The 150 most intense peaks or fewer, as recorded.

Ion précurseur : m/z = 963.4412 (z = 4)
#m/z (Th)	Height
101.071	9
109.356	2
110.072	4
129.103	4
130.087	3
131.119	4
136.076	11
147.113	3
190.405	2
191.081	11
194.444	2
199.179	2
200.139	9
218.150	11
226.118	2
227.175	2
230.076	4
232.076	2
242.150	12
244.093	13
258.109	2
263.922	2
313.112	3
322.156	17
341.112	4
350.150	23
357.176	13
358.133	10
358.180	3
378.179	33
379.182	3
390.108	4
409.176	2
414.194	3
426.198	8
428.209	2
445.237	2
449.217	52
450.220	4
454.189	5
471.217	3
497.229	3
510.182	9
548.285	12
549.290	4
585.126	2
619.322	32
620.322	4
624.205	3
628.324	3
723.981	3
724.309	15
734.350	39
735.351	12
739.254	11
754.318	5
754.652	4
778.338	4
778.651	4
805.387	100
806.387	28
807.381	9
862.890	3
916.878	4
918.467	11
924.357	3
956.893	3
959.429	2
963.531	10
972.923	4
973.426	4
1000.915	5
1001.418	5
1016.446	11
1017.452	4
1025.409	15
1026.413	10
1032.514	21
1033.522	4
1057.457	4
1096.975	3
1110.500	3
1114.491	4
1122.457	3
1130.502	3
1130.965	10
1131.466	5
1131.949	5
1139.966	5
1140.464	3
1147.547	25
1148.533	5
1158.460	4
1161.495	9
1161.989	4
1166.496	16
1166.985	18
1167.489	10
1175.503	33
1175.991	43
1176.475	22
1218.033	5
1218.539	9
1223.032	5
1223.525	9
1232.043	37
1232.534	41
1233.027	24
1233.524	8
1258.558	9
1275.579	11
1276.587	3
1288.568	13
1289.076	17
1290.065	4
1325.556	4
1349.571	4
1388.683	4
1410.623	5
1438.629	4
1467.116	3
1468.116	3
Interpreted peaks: 147.113: y1 | 218.150: y2 | 378.179: y3 | 449.217: y4 | 548.285: y5 | 619.322: y6 | 734.350: y7 | 805.387: y8 | 918.467: y9 | 1032.514: y10 | 1147.547: y11 | 1275.579: y12 | 1388.683: y13 | 350.150: b2 | 510.182: b3 | 739.254: b5 | 924.357: b7 | 1025.409: b8 | 1122.457: b9 | 1349.571: b12 | 972.923: b17++ | 1016.446: b18++ | 1139.966: b20++ | 1175.503: b21++ | 1232.043: b22++ | 1288.568: b23++ | 1467.116: b26++ | 129.103: y1-H2O | 130.087: y1-NH3 | 200.139: y2-H2O | 1130.502: y11-NH3 | 1258.558: y12-NH3 | 1161.495: b10-H2O | 1130.965: b20-H2O++ | 1166.496: b21-H2O++ | 1223.032: b22-H2O++ | 1223.525: b22-NH3++ | 322.156: a2 | 199.179: int. LL-CO | 226.118: int. PGA | 227.175: int. LL | 230.076: int. ND | 232.076: int. AC(+57.02) | 242.150: int. LQ | 244.093: int. QD | 258.109: int. ADA | 357.176: int. LQD | 358.133: int. QDN | 390.108: int. C(+57.02)ND | 471.217: int. LQDN | 101.071: immonium Q | 110.072: immonium H | 136.076: immonium Y | 358.180: int. LQD isotope | 379.182: y3 isotope | 450.220: y4 isotope | 549.290: y5 isotope | 620.322: y6 isotope | 735.351: y7 isotope | 806.387: y8 isotope | 973.426: b17++ isotope | 1026.413: b8 isotope | 1033.522: y10 isotope | 1131.466: b20-H2O++ isotope | 1140.464: b20++ isotope | 1232.534: b22++ isotope | 1233.027: b22++ 2nd isotope | 1233.524: b22++ 3rd isotope | 1276.587: y12 isotope | 1289.076: b23++ isotope
Top hit: YWC(+57.02)NDGKTPGAVNAC(+57.02)HLSC(+57.02)SALLQDNIADAVAC(+57.02)AK
Certainty: confident
Modifications: carbamidomethylation on C3, carbamidomethylation on C15, carbamidomethylation on C19 and carbamidomethylation on C33
Elemental formula: C161H252N48O54S4
Mass error: +0.7 ppm
Intensity explained: 75%
Backbone bonds with an ion: 24 of 34
Protein's organism: Homo sapiens

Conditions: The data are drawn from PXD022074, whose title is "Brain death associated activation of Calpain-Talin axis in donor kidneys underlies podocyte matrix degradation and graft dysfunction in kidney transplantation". The sample under study is from Homo sapiens. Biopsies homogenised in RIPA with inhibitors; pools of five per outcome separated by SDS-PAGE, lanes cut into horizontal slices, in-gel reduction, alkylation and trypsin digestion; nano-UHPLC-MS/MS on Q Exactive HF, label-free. Sample conditions: run type: fraction series; material: kidney cortex biopsy, pooled; fraction: gel slice 23. The proteins had been digested by trypsin. Note that the instrument was Q Exactive HF.